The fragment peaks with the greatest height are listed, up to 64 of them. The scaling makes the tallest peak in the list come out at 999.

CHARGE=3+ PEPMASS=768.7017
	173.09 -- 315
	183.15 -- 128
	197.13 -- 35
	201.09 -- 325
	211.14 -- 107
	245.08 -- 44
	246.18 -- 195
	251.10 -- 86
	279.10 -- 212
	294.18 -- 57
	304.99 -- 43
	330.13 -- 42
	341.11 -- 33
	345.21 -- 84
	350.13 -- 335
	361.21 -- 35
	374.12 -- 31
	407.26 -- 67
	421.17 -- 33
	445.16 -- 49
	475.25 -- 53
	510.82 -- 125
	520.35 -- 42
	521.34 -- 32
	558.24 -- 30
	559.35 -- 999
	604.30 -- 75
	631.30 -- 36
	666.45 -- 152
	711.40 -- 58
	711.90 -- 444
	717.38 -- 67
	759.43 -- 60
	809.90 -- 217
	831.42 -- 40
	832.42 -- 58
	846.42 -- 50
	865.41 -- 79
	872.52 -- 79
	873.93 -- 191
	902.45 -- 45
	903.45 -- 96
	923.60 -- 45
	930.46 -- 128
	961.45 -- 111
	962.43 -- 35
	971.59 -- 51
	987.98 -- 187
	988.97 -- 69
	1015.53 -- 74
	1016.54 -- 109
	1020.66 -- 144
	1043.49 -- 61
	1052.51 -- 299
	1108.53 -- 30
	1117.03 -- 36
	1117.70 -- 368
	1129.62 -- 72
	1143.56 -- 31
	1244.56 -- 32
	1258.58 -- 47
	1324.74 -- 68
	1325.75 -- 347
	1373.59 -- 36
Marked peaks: {"173.09": "a(2)", "201.09": "b(2)", "246.18": "y(2)", "330.13": "b(3)", "361.21": "y(3)", "374.12": "internal-EED", "445.16": "b(4)", "475.25": "y(4)", "558.24": "b(5)", "604.30": "y(5)", "717.38": "y(6)", "809.90": "y(14)(2+)", "846.42": "y(7)", "865.41": "y(15)-NH3(2+)", "873.93": "y(15)(2+)", "961.45": "y(8)", "987.98": "y(17)(2+)", "1043.49": "y(9)-NH3", "1052.51": "y(18)(2+)", "1117.03": "y(19)(2+)", "1244.56": "b(11)"}
Peptide: AEEDLQSIRDSVDELENDVK
Match confidence: 99%
Modified residues: none; Molecular formula: C94H154N26O41; Calculated mass: 2303.0765 Da; Precursor mass error: +2.9 ppm; Intensity explained: 32%; Neutral mass: 2303.083 Da; Order not shown by the fragments: S7-S11, V19-K20
Probable co-eluting peptide: LPPVILASLGNDPTK (2+, m/z 767.95): b(2) 211.14, y(3) 345.21, b(4) 407.26, b(5) 520.35, y(6) 631.30, y(8) 831.42, y(10) 1015.53, y(13) 1324.74

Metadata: Enzymatic digestion was performed using trypsin. Mass spectrometer Q Exactive HF-X, fragmentation HCD.